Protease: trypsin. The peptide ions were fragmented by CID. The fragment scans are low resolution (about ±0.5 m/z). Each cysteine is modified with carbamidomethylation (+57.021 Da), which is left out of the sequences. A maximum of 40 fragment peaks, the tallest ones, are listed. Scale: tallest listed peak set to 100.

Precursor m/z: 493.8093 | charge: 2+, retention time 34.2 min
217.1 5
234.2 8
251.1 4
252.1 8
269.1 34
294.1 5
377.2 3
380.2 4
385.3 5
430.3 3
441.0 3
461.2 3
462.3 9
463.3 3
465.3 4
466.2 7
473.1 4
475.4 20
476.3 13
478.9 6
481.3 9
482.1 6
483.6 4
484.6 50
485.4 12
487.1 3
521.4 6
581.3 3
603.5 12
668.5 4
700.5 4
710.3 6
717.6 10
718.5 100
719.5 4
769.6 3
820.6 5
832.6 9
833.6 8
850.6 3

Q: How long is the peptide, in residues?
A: Its length is 8 residues.

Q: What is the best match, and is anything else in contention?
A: R(+10.01)PIILDNK(+8.01) (confident)

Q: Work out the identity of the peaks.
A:
718.5 → b6
484.6 → prec-H2O(2+)
269.1 → y2
603.5 → b5
462.3 → a4
832.6 → b7
820.6 → y7
251.1 → y2-H2O
700.5 → b6-H2O
719.5 → b6 iso1
377.2 → b3

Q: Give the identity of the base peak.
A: For m/z 718.5, the assignment is b6: the first 6 residues (RPIILD), charge 1+.

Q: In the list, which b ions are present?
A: b3, b5, b6 and b7.

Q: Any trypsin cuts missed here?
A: Count: 0.